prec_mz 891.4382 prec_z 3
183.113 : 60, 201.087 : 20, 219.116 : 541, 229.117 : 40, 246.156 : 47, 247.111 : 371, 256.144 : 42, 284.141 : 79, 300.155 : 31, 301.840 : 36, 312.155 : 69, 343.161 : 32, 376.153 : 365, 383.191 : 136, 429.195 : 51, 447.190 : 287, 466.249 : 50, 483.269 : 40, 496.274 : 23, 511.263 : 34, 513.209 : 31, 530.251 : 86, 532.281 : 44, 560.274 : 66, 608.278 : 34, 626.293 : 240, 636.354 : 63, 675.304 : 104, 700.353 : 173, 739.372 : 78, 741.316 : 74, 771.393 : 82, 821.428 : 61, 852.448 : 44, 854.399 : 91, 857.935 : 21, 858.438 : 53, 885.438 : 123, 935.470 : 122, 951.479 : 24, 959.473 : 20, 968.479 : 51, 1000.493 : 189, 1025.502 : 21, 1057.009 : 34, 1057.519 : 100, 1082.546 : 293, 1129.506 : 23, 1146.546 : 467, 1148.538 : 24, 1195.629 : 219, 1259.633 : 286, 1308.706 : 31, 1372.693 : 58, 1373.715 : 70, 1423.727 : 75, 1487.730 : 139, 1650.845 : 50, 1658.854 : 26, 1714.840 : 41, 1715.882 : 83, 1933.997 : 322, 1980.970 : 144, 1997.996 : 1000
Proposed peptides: {"M(ox)VEALDPWGGLDIIFNNAGIM(ox)HAR": 0.99}
Elemental formula: C118H182N32O35S2; Monoisotopic mass: 2671.2887 Da; Precursor error: +1.5 ppm; Matched intensity: 82%; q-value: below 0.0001; Protein: Uncharacterized protein (SMACR_05988, A0A8S8ZXA1); Position in protein: 77-100; Observed mass: 2671.293 Da; Stretches of unproven order: M1-V2, P7-W8, G9-L11, F15-N16, G19-I20, M21-H22, A23-R24
Annotation: [(1997.996, "y18"), (219.116, "a2"), (1146.546, "y10"), (247.111, "b2"), (376.153, "b3"), (1933.997, "y18-CH4SO"), (1082.546, "y10-CH4SO"), (447.190, "b4"), (1259.633, "y11"), (626.293, "internal-PWGGLD"), (1195.629, "y11-CH4SO"), (700.353, "y6"), (1980.970, "y18-NH3"), (1487.730, "y13"), (383.191, "b4-CH4SO"), (885.438, "y8"), (675.304, "b6"), (530.251, "y4"), (771.393, "y7"), (284.141, "internal-PW"), (312.155, "b3-CH4SO"), (560.274, "b5"), (636.354, "y6-CH4SO"), (183.113, "b2-CH4SO"), (1372.693, "y12"), (429.195, "internal-EALD"), (466.249, "y4-CH4SO"), (246.156, "y2"), (532.281, "a5"), (256.144, "internal-PW-CO"), (1714.840, "y16"), (229.117, "internal-VE"), (511.263, "internal-PWGGL"), (1057.009, "y19++"), (343.161, "internal-GGLD"), (300.155, "internal-VEA"), (1129.506, "y10-NH3"), (496.274, "b5-CH4SO"), (857.935, "y16++"), (201.087, "internal-EA")]

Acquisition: The specimen is from Sordaria macrospora. The peptides come from proteins digested with trypsin.